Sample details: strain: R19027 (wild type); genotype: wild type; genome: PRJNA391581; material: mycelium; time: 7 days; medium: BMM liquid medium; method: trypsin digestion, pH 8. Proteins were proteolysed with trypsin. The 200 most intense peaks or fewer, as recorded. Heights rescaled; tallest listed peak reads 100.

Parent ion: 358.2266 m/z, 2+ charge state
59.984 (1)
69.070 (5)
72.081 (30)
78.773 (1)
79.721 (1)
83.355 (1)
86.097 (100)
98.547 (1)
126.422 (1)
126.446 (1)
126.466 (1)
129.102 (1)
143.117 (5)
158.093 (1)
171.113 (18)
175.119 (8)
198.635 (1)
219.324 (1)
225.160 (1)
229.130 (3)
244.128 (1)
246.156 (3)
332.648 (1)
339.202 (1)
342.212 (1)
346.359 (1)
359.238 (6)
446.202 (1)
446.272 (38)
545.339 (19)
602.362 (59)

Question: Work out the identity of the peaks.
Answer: 72.081 -> imm V, 86.097 -> imm L/I, 143.117 -> a2, 158.093 -> y1-NH3, 171.113 -> b2, 175.119 -> y1, 229.130 -> y2-NH3, 244.128 -> internal-GVS, 246.156 -> y2, 339.202 -> b4-H2O, 342.212 -> y3-NH3, 446.272 -> y4, 545.339 -> y5, 602.362 -> y6

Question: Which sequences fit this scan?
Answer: IGVSLAR
Confidence: 99%
Other candidates: nothing close

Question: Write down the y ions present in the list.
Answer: y1, y2, y4, y5 and y6.